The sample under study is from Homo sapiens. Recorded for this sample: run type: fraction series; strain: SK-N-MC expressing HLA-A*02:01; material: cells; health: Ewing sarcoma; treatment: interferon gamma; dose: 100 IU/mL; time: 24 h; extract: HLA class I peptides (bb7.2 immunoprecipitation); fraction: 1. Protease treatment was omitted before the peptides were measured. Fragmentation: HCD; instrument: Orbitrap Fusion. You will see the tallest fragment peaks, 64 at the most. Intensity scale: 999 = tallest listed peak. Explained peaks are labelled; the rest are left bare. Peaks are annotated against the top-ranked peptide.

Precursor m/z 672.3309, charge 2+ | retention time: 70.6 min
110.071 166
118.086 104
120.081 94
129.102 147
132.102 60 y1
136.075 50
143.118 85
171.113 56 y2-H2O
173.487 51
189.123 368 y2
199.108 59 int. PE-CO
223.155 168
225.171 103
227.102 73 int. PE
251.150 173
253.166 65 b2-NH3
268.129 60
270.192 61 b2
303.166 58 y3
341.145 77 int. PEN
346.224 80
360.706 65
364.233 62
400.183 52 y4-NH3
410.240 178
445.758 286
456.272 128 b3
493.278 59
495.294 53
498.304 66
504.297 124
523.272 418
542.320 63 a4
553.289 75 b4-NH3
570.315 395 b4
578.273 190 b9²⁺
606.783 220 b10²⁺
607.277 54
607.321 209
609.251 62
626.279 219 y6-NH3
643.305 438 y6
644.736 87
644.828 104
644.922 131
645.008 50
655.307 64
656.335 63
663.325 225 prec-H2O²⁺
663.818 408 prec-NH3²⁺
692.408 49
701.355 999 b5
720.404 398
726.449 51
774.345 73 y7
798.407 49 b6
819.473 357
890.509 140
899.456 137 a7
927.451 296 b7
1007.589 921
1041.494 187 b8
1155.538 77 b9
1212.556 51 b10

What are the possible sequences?
RLWNMPENNGL
ID confidence: high